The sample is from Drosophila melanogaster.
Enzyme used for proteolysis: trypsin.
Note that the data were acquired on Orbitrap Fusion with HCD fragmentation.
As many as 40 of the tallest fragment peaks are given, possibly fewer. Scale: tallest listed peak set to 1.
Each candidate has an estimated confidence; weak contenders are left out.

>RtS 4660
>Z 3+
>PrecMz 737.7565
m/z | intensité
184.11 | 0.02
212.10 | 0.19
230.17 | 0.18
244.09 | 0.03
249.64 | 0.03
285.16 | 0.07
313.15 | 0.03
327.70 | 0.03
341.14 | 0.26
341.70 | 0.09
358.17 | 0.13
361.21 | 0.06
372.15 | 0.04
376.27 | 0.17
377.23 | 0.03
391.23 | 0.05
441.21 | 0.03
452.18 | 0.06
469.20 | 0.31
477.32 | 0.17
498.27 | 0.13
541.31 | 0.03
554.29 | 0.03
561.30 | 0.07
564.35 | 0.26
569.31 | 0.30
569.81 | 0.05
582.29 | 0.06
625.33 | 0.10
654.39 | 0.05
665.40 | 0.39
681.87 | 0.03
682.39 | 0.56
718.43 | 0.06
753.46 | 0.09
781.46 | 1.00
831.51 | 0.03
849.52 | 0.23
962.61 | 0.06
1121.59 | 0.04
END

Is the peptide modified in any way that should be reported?
Yes, report a TMT 6/10/11-plex tag on the N-terminus and a TMT 6/10/11-plex tag on K16.

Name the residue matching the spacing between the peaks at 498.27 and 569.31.
A residue mass of 71.04, that of alanine (A), matches the observed gap of 71.04.

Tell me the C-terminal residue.
K, that is, lysine.

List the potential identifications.
[+229.1629]-MHALVPNEQLLATSTK[+229.1629] [confident, 99%]

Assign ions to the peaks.
y1 (376.27), y2 (477.32), y3 (564.35), y4 (665.40), y6 (849.52), y7 (962.61), b1 (361.21), b2 (498.27), b2 2+ (249.64), b3 (569.31), b3 2+ (285.16), b4 (682.39), b4 2+ (341.70), b5 (781.46), b5 2+ (391.23), b8 (1121.59), b8 2+ (561.30), b9 2+ (625.33), b10 2+ (681.87), y5-H2O (718.43), y6-H2O (831.51), a3 (541.31), a4 (654.39), a5 (753.46), int. PN-CO (184.11), int. PN (212.10), int. NE (244.09), int. PNE (341.14), int. NEQ (372.15), int. PNEQ (469.20), int. PNEQL (582.29), intact tag (230.17)

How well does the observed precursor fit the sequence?
The theoretical value, m/z 737.7572, yields a relative error of -1.0 ppm.

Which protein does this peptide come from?
Transmembrane GTPase Marf (Marf, Q7YU24), residues 541 to 556 (shared; other genes: 1).